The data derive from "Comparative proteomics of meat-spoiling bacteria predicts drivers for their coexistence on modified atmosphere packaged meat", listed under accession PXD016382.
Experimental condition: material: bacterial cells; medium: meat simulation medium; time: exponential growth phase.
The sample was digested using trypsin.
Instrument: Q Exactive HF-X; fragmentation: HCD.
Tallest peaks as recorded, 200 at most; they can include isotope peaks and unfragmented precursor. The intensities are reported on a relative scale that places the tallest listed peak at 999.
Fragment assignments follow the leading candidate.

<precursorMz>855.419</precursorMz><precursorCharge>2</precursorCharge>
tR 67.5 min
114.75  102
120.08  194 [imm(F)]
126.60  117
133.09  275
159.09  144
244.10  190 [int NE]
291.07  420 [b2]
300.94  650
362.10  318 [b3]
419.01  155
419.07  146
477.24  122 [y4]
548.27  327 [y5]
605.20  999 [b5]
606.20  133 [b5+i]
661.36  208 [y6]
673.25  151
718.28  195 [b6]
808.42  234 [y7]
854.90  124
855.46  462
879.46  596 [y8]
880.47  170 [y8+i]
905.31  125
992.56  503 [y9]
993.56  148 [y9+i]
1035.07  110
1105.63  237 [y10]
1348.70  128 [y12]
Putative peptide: (+27.99)-M(+15.99)DANEIIAFIANSEK
Estimated confidence: 90%
Modified residues: formylation on the N-terminus and oxidation on M1; Formula: C73H116N18O27S; Matched intensity: 67%; Backbone bonds with an ion: 9 of 14; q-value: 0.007; Residues whose order the peaks leave open: M1-D2, N4-E5, N12-K15